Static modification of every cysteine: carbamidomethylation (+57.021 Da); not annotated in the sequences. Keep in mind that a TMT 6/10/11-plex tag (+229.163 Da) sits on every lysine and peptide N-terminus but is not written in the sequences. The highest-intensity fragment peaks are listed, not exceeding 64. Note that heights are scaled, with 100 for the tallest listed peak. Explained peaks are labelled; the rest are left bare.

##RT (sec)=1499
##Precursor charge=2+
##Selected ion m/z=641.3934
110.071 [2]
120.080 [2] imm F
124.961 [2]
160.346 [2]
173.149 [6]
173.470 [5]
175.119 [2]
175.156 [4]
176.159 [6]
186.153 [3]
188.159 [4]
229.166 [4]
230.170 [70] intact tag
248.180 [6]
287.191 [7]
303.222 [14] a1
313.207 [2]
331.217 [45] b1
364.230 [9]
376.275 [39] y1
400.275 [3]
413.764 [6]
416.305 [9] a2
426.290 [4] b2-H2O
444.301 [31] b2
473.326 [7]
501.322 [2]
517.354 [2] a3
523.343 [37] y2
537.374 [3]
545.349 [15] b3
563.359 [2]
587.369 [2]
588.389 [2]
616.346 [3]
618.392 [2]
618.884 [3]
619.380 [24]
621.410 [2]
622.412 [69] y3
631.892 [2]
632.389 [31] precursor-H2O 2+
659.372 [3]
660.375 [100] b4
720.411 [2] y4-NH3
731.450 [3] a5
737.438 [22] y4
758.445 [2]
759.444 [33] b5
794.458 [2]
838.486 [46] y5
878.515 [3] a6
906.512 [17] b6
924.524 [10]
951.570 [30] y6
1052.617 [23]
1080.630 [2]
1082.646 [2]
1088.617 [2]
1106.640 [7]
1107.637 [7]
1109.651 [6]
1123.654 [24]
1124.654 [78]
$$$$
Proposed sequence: TITDVFK
Probability correct: 99%
Modifications: only the fixed ones; Elemental formula: C54[13C]8H102N10[15N]2O16; Calculated mass: 1280.7746 Da; Precursor mass error: -1.8 ppm; Bonds covered: 6 of 6; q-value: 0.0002; Protein match: Histidine--tRNA ligase, mitochondrial (CTHT_0057790, G0SCM8); Residues: 33-39; Species: Chaetomium thermophilum

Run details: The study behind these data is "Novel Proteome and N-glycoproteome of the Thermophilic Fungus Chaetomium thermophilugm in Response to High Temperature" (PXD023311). Sample: Thermochaetoides thermophila. Sample details: strain: CGMCC 3.17990; material: mycelium; medium: CCM medium; time: 3 days growth; temperature: 30, 50 and 55 °C mixed in one TMT set; fraction: 14. The sample was digested using trypsin. How were the spectra acquired? On Q Exactive Plus, using HCD.